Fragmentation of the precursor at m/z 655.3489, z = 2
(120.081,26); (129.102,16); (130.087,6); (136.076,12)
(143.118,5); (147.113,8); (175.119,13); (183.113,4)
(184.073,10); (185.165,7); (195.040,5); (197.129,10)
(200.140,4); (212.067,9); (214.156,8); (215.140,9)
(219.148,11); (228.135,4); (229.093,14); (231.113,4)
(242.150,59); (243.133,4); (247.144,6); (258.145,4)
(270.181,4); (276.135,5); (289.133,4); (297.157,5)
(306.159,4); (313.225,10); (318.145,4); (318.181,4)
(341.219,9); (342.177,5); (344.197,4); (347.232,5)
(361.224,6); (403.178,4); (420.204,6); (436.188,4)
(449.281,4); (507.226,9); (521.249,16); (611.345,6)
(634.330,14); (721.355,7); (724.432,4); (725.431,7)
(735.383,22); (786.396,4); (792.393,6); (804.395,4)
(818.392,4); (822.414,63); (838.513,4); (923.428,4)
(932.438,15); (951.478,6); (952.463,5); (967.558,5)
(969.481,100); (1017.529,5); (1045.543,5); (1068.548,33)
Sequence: AGIVFSTITNMR
Reliability: 0.99
Precursor mass error: -2.1 ppm | Intensity explained: 64% | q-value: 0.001 | Observed mass: 1308.683 Da | Order not fixed by the main ion series: A1-I3
Fragment matches: {"y(8)": 969.481, "y(7)": 822.414, "b(3)": 242.150, "y(9)": 1068.548, "imm(F)": 120.081, "y(6)": 735.383, "y(4)": 521.249, "y(5)": 634.330, "y(1)": 175.119, "internal-VF-CO": 219.148, "a(4)": 313.225, "internal-TI-H2O": 197.129, "internal-TI": 215.140, "b(4)": 341.219, "a(3)": 214.156, "internal-VF": 247.144, "y(8)-H2O": 951.478, "y(3)": 420.204, "y(8)-NH3": 952.463, "y(2)-NH3": 289.133, "y(3)-NH3": 403.178, "internal-GIV": 270.181, "y(2)": 306.159, "y(7)-H2O": 804.395}

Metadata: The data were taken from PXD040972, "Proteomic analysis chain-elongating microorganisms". Cell pellets lysed by bead beating in TEAB/NaDOC/B-PER, TCA precipitation, reduction, alkylation, trypsin digestion, HLB SPE; nanoLC C18 (EASY-nLC 1200) with Q Exactive Plus Orbitrap, DDA top 10, label-free quantification. Experimental condition: organism: Clostridium kluyveri-dominated enrichment culture; material: cell pellet; medium: mineral medium. Proteolytic enzyme: trypsin. For these spectra the fragmentation method was HCD.